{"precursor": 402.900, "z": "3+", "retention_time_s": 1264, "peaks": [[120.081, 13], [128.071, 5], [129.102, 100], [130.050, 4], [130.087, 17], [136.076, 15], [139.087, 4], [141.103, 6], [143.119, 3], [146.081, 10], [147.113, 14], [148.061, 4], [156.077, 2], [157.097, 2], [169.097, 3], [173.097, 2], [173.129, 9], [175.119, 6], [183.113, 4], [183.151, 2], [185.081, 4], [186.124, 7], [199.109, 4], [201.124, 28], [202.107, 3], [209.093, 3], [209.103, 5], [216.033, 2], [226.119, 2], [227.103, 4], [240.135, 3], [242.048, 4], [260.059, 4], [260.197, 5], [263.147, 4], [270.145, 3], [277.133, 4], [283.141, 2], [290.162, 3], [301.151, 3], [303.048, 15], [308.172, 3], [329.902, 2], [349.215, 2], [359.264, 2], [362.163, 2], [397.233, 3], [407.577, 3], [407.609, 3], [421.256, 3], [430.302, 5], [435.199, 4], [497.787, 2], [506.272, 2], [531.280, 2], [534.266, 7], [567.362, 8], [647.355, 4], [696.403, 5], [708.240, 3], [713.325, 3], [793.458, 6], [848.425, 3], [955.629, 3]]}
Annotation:
129.10: y1-H2O
130.09: y1-NH3
147.11: y1
169.10: b2-NH3
186.12: b2
199.11: b4-NH3++
260.20: y2
283.14: b3-H2O
301.15: b3
308.17: int HAV
359.26: y3
397.23: y7++
421.26: int HAVL
430.30: y4
435.20: int PEHA
534.27: int PEHAV
567.36: y5
647.36: int PEHAVL
696.40: y6
793.46: y7
848.43: b8
Peptide call: GKDLPEHAVLK [0.99]
PTMs: none
Elemental formula: C54H91N15O16
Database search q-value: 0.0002
Protein match: Heterogeneous nuclear ribonucleoprotein U (HNRNPU, Q00839)
Protein's organism: Homo sapiens
Peptide ends: one end was not made by the enzyme
Order not fixed by the main ion series: G1-K2

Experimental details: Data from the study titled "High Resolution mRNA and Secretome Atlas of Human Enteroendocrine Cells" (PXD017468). Sample from Homo sapiens. The sample was digested using trypsin. Mass spectrometer Q Exactive HF, fragmentation HCD.